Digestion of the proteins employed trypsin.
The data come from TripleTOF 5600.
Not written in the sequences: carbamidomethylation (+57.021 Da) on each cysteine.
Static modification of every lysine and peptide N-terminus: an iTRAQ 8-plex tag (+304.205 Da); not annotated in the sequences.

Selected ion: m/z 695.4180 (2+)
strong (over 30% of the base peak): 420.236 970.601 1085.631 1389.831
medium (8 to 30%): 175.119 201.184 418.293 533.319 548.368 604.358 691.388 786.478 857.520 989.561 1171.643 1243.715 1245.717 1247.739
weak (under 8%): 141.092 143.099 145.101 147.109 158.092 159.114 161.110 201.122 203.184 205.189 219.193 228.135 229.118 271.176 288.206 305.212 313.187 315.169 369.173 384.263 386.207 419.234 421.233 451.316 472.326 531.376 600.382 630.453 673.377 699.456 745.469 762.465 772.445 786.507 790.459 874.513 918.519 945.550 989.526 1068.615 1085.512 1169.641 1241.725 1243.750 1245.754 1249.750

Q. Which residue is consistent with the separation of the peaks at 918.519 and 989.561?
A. Here the gap is 71.042, a match for alanine (A) with its residue mass of 71.037.

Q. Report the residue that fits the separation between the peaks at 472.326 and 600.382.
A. The separation is 128.056, consistent with glutamine (Q) at residue mass 128.059.

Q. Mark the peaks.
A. [(175.119, "y1"), (288.206, "y2"), (472.326, "y4"), (600.382, "y5"), (699.456, "y6"), (786.478, "y7"), (857.520, "y8"), (970.601, "y9"), (420.236, "b1"), (533.319, "b2"), (604.358, "b3"), (691.388, "b4"), (790.459, "b5"), (918.519, "b6"), (989.561, "b7"), (158.092, "y1-NH3"), (271.176, "y2-NH3"), (384.263, "y3-NH3"), (673.377, "b4-H2O"), (772.445, "b5-H2O"), (1085.631, "b8-NH3"), (762.465, "a5"), (1389.831, "p"), (228.135, "internal-VQ"), (313.187, "internal-QAL"), (305.212, "intact tag")]

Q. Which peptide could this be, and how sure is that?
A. DLASVQALLR (99%)

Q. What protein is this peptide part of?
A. Spectrin alpha chain, non-erythrocytic 1 (Sptan1, P16546), residues 286 to 295.

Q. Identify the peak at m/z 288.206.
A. m/z: 288.206 | Ion: y2 | Description: the last 2 residues (LR), charge 1+

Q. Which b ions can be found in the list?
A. b1, b2, b3, b4, b5, b6 and b7.

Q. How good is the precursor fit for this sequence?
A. Theoretical m/z 695.4220; mass error -5.7 ppm.